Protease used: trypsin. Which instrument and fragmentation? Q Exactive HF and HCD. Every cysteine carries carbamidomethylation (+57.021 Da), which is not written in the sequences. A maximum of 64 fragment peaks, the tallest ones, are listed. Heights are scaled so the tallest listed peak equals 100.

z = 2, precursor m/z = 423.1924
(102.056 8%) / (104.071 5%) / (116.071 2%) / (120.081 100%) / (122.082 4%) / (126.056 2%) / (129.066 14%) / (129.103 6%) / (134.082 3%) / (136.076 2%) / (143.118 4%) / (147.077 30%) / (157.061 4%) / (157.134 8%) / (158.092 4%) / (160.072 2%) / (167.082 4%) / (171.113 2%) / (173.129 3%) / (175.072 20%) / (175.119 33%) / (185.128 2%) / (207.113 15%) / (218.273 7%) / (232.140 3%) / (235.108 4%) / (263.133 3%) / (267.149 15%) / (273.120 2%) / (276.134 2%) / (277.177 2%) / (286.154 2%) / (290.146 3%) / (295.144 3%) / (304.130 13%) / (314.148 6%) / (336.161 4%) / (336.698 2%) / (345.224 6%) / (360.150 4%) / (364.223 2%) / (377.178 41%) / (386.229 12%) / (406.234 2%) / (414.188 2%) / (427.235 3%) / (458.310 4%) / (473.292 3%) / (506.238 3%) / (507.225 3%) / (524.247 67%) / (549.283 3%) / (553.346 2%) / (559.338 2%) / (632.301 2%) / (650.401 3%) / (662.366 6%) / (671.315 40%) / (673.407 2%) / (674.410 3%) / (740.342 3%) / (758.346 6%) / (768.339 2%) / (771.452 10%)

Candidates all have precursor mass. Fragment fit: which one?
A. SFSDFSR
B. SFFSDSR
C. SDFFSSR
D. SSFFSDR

D; SSFFSDR.

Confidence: very strong
Peak annotations:
175.119  y1
290.146  y2
377.178  y3
524.247  y4
671.315  y5
336.161  y5++
758.346  y6
175.072  b2
158.092  y1-NH3
273.120  y2-NH3
360.150  y3-NH3
506.238  y4-H2O
507.225  y4-NH3
740.342  y6-H2O
157.061  b2-H2O
304.130  b3-H2O
147.077  a2
414.188  precursor-H2O++
207.113  internal-SF-CO
235.108  internal-SF
267.149  internal-FF-CO
295.144  internal-FF
120.081  immonium F